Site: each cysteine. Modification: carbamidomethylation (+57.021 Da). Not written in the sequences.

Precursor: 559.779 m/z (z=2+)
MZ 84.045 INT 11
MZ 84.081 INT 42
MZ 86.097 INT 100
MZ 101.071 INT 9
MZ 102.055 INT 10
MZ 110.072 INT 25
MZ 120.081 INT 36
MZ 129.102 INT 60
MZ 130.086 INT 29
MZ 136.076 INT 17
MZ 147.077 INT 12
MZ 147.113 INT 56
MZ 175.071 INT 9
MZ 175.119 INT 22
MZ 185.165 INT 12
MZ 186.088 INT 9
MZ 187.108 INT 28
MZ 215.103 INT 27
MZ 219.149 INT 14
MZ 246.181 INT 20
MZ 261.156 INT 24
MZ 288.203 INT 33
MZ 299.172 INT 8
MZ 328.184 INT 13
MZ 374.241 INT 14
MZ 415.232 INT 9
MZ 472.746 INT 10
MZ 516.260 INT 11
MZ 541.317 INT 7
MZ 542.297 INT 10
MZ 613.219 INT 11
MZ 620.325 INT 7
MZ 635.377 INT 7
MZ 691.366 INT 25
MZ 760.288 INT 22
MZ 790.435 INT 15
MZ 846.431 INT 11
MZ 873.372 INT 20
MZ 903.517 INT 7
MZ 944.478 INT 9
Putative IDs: {"SSDGHEFIVK": 0.99}
Modifications: none
Theoretical neutral mass: 1117.5404 Da
Intensity explained: 62%
Taxon: Homo sapiens
Neutral mass: 1117.543 Da
Specificity: one end was not made by the enzyme
Residues the ladder does not order: G4-H5
Ions assigned:
84.045,imm. E-H2O
84.081,imm. K-NH3
86.097,imm. L/I
102.055,imm. E
110.072,imm. H
120.081,imm. F
129.102,y1-H2O
130.086,y1-NH3
147.077,a2
147.113,y1
175.071,b2
246.181,y2
415.232,y7(2+)
472.746,y8(2+)
516.260,y9(2+)
613.219,b6
635.377,y5
760.288,b7
873.372,b8
944.478,y8

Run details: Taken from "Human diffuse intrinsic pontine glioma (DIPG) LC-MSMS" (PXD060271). The sample derives from Homo sapiens. The proteins underwent trypsin digestion. Recorded with HCD fragmentation (instrument: Q Exactive HF).